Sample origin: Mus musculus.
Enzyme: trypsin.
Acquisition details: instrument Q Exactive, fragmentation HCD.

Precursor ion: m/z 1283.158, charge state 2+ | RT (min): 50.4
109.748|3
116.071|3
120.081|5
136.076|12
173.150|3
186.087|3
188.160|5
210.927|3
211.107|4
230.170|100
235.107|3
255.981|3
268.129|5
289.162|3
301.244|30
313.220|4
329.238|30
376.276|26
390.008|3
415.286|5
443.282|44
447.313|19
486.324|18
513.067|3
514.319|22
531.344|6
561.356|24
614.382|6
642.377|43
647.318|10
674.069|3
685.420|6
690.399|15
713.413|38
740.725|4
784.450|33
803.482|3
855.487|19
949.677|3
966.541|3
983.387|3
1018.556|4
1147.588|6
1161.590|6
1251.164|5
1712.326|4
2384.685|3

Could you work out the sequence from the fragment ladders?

Precursor at m/z 1283.158 and 2+, hence neutral mass 2564.301 Da.

From a start of water plus a proton (19.018), the y ions read from the C-terminal end:
y1 376.276: +357.258 = K(+229.16)
y2 447.313: +71.037 = A
y3 561.356: +114.043 = N
y4 690.399: +129.043 = E
y5 803.482: +113.083 = L/I
y6 966.541: +163.059 = Y
From the last y ion to the whole peptide (MH+): 1598.77 = residues not identified by this step

b series from the N-terminal end, starting value H+ (1.007):
b1 329.238: +328.231 = V with the terminal +229.16
b2 443.282: +114.044 = N
b3 514.319: +71.037 = A
b4 642.377: +128.058 = Q
b5 713.413: +71.036 = A
b6 784.450: +71.037 = A
b7 855.487: +71.037 = A
b8 1018.556: +163.069 = Y
b9 1147.588: +129.032 = E

b 1147.588 plus y 966.541 differs from the neutral mass plus two protons by 452.19 = residues not identified by this step

Together the steps give [+229.1629]-VNAQAAAYE{452.19}YLENAK[+229.1629], with each open stretch written as its mass. Mass does not tell L from I, so L stands for either.

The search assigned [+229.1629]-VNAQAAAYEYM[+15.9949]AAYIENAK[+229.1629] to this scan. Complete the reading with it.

YM[+15.9949]AA weighs 452.173, for the gap of 452.19.
Total: 2564.299 Da calculated, 2564.301 Da from the precursor.

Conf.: near certain
Marked peaks:
  136.08 immonium Y
  186.09 internal NA
  230.17 whole tag
  235.11 internal AY
  301.24 a1
  329.24 b1
  376.28 y1
  415.29 a2
  443.28 b2
  447.31 y2
  486.32 a3
  514.32 b3
  561.36 y3
  614.38 a4
  642.38 b4
  685.42 a5
  690.40 y4
  713.41 b5
  784.45 b6
  803.48 y5
  855.49 b7
  966.54 y6
  1018.56 b8
  1147.59 b9
  1251.16 p-CH4SO²⁺